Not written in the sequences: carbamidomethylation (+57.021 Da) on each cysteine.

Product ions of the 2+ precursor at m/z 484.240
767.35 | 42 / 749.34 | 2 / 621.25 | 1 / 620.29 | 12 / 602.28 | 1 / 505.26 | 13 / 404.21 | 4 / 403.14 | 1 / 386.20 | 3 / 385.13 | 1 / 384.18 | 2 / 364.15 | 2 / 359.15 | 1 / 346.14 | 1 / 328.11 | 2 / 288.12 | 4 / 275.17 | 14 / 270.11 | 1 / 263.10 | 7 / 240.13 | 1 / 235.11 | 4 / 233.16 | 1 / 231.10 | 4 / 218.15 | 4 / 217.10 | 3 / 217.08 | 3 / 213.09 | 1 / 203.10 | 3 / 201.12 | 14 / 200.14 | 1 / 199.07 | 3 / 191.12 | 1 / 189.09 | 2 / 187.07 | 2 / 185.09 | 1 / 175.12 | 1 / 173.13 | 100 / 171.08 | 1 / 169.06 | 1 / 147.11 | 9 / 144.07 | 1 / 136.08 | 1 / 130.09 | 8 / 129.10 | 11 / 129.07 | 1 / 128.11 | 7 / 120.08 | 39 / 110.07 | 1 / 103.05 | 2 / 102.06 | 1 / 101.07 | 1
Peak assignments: 101.07 [internal GA-CO], 102.06 [imm. E], 120.08 [imm. F], 129.07 [internal GA], 129.10 [y1-H2O], 130.09 [y1-NH3], 147.11 [y1], 169.06 [internal EG-H2O], 173.13 [a2], 187.07 [internal EG], 189.09 [internal DT-CO], 199.07 [internal DT-H2O], 200.14 [y2-H2O], 201.12 [b2], 203.10 [internal TE-CO], 213.09 [internal TE-H2O], 217.08 [internal DT], 218.15 [y2], 231.10 [internal TE], 235.11 [internal FD-CO], 263.10 [internal FD], 270.11 [internal TEG-H2O], 275.17 [y3], 288.12 [internal TEG], 346.14 [internal FDT-H2O], 359.15 [internal TEGA], 364.15 [internal FDT], 384.18 [y7++], 386.20 [y4-H2O], 403.14 [internal DTEG], 404.21 [y4], 505.26 [y5], 602.28 [y6-H2O], 620.29 [y6], 749.34 [y7-H2O], 767.35 [y7]
Putative IDs: {"SLFDTEGAK": "99%"}
Cleavages seen: 7 of 8
Residues the ladder does not order: S1-L2

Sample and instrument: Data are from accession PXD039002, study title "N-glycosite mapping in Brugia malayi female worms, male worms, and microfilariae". Biological source: Brugia malayi. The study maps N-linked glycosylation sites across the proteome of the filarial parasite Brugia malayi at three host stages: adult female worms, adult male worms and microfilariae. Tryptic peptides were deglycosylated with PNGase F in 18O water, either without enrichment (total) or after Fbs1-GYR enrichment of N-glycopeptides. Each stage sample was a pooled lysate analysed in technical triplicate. Sample details: material: microfilariae; time: microfilariae; treatment: PNGase F deglycosylation in 18O water; extract: total tryptic peptides (no enrichment). The proteins had been digested by trypsin. MS instrument: Q Exactive | fragmentation: HCD.